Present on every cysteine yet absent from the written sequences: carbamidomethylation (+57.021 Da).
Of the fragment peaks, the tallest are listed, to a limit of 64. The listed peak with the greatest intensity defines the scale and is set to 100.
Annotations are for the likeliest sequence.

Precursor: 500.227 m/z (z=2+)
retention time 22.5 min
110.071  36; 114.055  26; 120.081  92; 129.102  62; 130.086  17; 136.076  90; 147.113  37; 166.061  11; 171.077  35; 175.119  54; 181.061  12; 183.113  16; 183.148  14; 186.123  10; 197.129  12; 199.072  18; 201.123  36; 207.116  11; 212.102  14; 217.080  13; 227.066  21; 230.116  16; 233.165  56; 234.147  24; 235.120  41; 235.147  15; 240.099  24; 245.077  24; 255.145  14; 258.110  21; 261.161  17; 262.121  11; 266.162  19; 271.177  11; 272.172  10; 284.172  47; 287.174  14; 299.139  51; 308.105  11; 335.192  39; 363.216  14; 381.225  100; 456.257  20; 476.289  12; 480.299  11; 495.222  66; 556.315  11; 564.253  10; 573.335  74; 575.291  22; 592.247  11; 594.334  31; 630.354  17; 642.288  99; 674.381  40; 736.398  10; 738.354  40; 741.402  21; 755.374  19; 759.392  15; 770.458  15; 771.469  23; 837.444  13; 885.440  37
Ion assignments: y1 +K at 147.113; y2 +S at 234.147; y3 +T at 335.192; y4 +C at 495.222; y5 +F at 642.288; y6 +I at 755.374; b2 +ED at 245.077; y1-18 at 129.102; y1-17 at 130.086; y6-17 at 738.354; b2-18 at 227.066; a2 at 217.080; imm(F) at 120.081
Top candidate: EDIFCTSK, probability 99%
Mods: only the fixed ones | Elemental formula: C42H66N10O16S | Theoretical neutral mass: 998.4379 Da | Share of listed intensity explained: 30% | Bonds covered: 6 of 7 | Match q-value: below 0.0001 | Observed mass: 998.439 Da | Residues the ladder does not order: E1-D2

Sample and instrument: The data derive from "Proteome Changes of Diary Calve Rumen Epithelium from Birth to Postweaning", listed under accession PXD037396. Species of origin: Bos taurus. Experimental condition: strain: Holstein; material: rumen epithelium. Proteins were digested with trypsin. Tandem mass spectra were obtained on Q Exactive HF by means of HCD fragmentation.